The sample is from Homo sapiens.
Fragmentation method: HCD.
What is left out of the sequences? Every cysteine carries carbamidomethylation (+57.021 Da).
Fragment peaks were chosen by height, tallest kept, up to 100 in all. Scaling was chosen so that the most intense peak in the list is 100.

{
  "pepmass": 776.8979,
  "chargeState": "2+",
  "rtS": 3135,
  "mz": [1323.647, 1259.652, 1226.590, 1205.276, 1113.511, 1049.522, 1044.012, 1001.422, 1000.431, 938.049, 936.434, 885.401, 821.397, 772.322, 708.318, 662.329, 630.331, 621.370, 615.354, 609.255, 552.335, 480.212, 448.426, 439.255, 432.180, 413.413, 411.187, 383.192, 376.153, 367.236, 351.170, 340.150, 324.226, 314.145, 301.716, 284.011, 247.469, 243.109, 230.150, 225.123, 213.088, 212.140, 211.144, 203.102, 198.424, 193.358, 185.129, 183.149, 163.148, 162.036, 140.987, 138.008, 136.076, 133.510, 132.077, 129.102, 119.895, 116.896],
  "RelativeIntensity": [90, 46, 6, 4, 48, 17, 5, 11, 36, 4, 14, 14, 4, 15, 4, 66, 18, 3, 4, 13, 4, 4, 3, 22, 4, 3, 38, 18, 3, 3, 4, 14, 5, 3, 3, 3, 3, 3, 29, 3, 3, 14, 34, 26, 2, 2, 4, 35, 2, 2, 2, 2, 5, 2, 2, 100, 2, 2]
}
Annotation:
- 351.170: y3
- 480.212: y4
- 609.255: y5
- 772.322: y6
- 885.401: y7
- 1000.431: y8
- 1113.511: y9
- 1226.590: y10
- 1323.647: y11
- 662.329: y11++
- 230.150: b2
- 129.102: y1-H2O
- 708.318: y6-CH4SO
- 936.434: y8-CH4SO
- 1259.652: y11-CH4SO
- 630.331: y11-CH4SO++
- 212.140: b2-H2O
- 183.149: internal PI-CO
- 211.144: internal PI
- 324.226: internal PII
- 439.255: internal PIID
- 136.076: Y immonium
Hits: {"TKPIIDLYEEM(ox)GK": "confident, 99%"}
Modified residues: oxidation on M11 | Monoisotopic mass: 1551.7854 Da | Intensity explained: 75% | Cleavages seen: 9 of 12 | Protein's organism: Homo sapiens | Residues whose order the peaks leave open: T1-K2, M11-K13